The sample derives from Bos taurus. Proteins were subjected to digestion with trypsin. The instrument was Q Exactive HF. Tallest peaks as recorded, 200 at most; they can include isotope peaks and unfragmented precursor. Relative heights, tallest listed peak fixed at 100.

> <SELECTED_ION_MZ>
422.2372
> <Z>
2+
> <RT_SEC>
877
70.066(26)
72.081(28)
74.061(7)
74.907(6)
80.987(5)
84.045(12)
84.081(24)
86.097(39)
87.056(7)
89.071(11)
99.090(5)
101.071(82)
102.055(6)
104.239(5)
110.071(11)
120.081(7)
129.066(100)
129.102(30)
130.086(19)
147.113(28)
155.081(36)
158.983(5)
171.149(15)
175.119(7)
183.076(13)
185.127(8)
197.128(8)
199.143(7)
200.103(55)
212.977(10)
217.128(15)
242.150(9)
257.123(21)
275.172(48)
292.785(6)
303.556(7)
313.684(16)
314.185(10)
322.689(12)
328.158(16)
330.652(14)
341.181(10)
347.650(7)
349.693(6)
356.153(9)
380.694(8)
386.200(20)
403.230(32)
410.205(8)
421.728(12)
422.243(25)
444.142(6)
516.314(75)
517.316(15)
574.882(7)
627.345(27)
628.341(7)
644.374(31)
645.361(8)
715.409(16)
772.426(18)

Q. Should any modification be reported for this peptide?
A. No modifications to list.

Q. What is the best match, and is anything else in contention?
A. AGAQIQGAK, almost certain

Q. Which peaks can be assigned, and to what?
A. 84.045 (Imm-Q-NH3), 84.081 (Imm-K-NH3), 86.097 (Imm-L/I), 101.071 (a2), 129.066 (b2), 129.102 (y1-H2O), 130.086 (y1-NH3), 147.113 (y1), 200.103 (b3), 242.150 (int. QI), 257.123 (int. GAQ), 275.172 (y3), 322.689 (y6++), 328.158 (b4), 349.693 (y7-NH3++), 386.200 (y4-NH3), 403.230 (y4), 516.314 (y5), 517.316 (y5 13C), 627.345 (y6-NH3), 644.374 (y6), 715.409 (y7), 772.426 (y8)

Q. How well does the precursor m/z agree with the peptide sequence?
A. theoretical_mz=422.2378; error=-1.4 ppm.

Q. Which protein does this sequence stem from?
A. NAD(P) transhydrogenase, mitochondrial (NNT, P11024), residues 109 to 117.